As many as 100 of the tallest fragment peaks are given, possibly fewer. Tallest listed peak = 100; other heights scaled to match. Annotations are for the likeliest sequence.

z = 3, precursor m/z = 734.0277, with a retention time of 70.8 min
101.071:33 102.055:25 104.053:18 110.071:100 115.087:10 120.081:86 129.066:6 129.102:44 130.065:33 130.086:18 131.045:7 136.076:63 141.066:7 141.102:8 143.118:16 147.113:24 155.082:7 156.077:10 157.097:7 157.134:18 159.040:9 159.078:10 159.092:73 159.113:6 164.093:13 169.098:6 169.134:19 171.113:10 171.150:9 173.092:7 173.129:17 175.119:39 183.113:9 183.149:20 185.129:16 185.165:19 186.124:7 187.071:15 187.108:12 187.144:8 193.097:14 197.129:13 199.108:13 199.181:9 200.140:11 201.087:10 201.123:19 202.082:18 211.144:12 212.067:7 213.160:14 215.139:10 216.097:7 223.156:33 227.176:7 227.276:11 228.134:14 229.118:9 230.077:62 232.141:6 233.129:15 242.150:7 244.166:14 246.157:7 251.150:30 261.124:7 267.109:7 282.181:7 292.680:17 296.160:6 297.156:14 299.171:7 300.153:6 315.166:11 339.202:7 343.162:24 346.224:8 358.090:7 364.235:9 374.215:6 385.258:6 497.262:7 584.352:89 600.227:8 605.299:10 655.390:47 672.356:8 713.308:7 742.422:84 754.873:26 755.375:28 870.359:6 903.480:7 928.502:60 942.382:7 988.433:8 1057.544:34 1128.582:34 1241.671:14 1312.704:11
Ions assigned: {"y1 +R": 175.119, "y2 +A": 246.157, "y3 +Q": 374.215, "y5 +PI": 584.352, "y5²⁺": 292.680, "y6 +A": 655.390, "y7 +S": 742.422, "y8 +W": 928.502, "y9 +E": 1057.544, "y10 +A": 1128.582, "y11 +L": 1241.671, "y12 +A": 1312.704, "b1 +[Carbamyl]-D": 159.040, "b2 +A": 230.077, "b3 +L": 343.162, "b2-H2O": 212.067, "b9-H2O": 870.359, "b10-NH3": 942.382, "a1": 131.045, "a2": 202.082, "a3": 315.166, "internal API": 282.181, "internal ALN": 299.171, "internal PIQ": 339.202, "imm(Q)": 101.071, "imm(E)": 102.055, "imm(W)": 159.092}
Proposed sequence: [Carbamyl]-DALNSGDTAALAEWSAPIQAR [fairly high]
Elemental formula: C93H146N28O34
Monoisotopic mass: 2199.0556 Da
Precursor mass error: +2.6 ppm
Matched intensity: 40%
Cleavages seen: 14 of 20
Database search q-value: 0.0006
Residues whose order the peaks leave open: N4-A9, P17-I18

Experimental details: Digestion of the proteins employed trypsin. Method used for fragmentation: HCD.